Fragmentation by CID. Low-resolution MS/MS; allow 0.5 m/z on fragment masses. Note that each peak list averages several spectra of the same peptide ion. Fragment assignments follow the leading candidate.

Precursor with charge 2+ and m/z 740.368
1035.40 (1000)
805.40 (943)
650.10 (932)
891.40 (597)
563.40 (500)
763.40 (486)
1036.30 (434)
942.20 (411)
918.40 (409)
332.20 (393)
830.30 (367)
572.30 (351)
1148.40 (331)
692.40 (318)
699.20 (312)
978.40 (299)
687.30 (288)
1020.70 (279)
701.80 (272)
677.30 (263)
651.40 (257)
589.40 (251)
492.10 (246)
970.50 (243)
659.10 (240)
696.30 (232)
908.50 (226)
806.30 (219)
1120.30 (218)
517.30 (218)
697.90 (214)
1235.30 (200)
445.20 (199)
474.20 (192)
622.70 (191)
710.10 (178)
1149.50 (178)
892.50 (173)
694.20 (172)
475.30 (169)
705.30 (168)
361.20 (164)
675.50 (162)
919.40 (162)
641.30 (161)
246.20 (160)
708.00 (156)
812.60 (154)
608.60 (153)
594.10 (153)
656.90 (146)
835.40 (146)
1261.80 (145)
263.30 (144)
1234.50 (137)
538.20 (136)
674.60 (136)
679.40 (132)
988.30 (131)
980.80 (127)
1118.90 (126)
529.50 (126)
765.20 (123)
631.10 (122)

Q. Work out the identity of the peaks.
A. 246.20 = y2, 332.20 = b3, 361.20 = y3, 445.20 = b4, 474.20 = a5 or y4-H2O, 492.10 = y4, 563.40 = y5, 589.40 = b6, 650.10 = y6, 699.20 = b8-H2O, 763.40 = y7, 830.30 = b9, 891.40 = y9, 892.50 = y9 isotope, 970.50 = b11-H2O, 978.40 = y10, 988.30 = b11, 1035.40 = y11, 1036.30 = y11 isotope, 1148.40 = y12, 1149.50 = y12 isotope, 1234.50 = b13, 1261.80 = y13

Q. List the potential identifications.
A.
* AM[Oxidation]ILGSGALSAMDAR [0.99]